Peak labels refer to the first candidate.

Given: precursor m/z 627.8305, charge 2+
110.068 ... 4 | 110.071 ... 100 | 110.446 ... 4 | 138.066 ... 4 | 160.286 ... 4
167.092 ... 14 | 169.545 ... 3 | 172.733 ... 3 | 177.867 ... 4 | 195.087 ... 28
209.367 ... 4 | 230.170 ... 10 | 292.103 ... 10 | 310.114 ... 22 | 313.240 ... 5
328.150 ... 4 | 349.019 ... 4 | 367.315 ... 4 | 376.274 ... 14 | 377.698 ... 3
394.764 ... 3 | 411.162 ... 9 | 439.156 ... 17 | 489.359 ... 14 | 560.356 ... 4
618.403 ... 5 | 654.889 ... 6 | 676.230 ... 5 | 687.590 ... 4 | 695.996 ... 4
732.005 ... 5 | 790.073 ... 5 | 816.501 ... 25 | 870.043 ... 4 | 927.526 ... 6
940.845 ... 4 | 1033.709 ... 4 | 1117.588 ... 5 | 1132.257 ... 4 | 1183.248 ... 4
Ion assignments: 376.274 y1 | 489.359 y2 | 618.403 y3 | 816.501 y5 | 1117.588 y8 | 195.087 b2 | 310.114 b3 | 439.156 b4 | 927.526 y6-H2O | 292.103 b3-H2O | 167.092 a2 | 411.162 a4 | 328.150 int. EPT | 110.071 immonium H | 230.170 tag ion
Peptide: HGDEPTELK[TMT6plex]
Posterior probability: 99%
Molecular formula: C51[13C]4H88N13[15N]O19
Intensity explained: 73%
Backbone bonds with an ion: 7 of 8
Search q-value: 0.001
Protein: Myomesin-3 (MYOM3, G1SRL1)
Taxon: Oryctolagus cuniculus
Precursor neutral mass: 1253.646 Da

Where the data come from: Sample from Oryctolagus cuniculus. Recorded for this sample: strain: New Zealand White; material: left ventricular myocardium; tmt channels: daunorubicin-treated and saline control, 3 animals each. Protein cleavage by trypsin. Note that the data were acquired on Q Exactive with HCD fragmentation.